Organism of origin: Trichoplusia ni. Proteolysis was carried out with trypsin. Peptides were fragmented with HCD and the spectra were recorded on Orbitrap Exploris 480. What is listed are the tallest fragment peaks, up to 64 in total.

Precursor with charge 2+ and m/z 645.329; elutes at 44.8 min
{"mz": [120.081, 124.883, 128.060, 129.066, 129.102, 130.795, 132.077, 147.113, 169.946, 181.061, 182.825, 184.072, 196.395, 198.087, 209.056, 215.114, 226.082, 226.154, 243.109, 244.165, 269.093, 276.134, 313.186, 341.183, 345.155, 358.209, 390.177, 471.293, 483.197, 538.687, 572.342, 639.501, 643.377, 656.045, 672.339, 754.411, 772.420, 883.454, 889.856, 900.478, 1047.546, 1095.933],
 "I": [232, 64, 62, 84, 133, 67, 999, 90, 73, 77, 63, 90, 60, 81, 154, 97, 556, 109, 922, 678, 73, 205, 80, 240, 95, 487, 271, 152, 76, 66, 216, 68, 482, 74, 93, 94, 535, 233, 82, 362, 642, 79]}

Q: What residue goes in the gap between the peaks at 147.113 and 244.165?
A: Peak-to-peak difference 97.052; matches proline (P), residue mass 97.053.

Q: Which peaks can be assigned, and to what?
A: {"120.081": "imm F", "129.102": "y1-H2O", "147.113": "y1", "215.114": "a2", "226.082": "b2-NH3", "226.154": "y2-H2O", "243.109": "b2", "244.165": "y2", "276.134": "internal QF", "313.186": "y6-H2O²⁺", "341.183": "y3-NH3", "358.209": "y3", "390.177": "b3", "471.293": "y4", "572.342": "y5", "643.377": "y6", "754.411": "y7-H2O", "772.420": "y7", "883.454": "y8-NH3", "900.478": "y8", "1047.546": "y9"}

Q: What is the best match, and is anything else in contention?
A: NQFQEATINPK
Estimated confidence: almost certain

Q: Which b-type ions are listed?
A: b2 and b3.

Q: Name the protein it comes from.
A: Uncharacterized protein LOC113498627 (LOC113498627, A0A7E5W1L2), residues 13 to 23.

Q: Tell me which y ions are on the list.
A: y1, y2, y3, y4, y5, y6, y7, y8 and y9.